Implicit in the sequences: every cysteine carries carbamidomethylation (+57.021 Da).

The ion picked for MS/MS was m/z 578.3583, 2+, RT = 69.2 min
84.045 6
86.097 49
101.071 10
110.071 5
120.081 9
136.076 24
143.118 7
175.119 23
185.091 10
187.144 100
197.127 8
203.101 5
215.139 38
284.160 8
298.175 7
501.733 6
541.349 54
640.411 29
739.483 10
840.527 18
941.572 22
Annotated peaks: immonium L/I (86.097), y1 (175.119), TT-H2O internal (185.091), a2 (187.144), b2-H2O (197.127), TT internal (203.101), b2 (215.139), b3-H2O (298.175), y5 (541.349), y6 (640.411), y7 (739.483), y8 (840.527), y9 (941.572)
Candidates, best first: {"TLTTVVPVIGR": "99%"}
Theoretical neutral mass: 1154.7023 Da; Precursor error: -0.2 ppm; Explained intensity: 83%; Neutral mass: 1154.702 Da; Order not fixed by the main ion series: T1-L2, P7-G10

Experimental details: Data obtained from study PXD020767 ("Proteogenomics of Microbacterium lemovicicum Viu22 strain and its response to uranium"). The sample was taken from Microbacterium sp. LEw-1055. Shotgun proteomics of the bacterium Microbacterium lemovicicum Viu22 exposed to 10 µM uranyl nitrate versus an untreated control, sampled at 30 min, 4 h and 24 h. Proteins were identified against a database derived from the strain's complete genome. Sample details: strain: Viu22. Proteolysis was carried out with trypsin. Acquired on Q Exactive HF.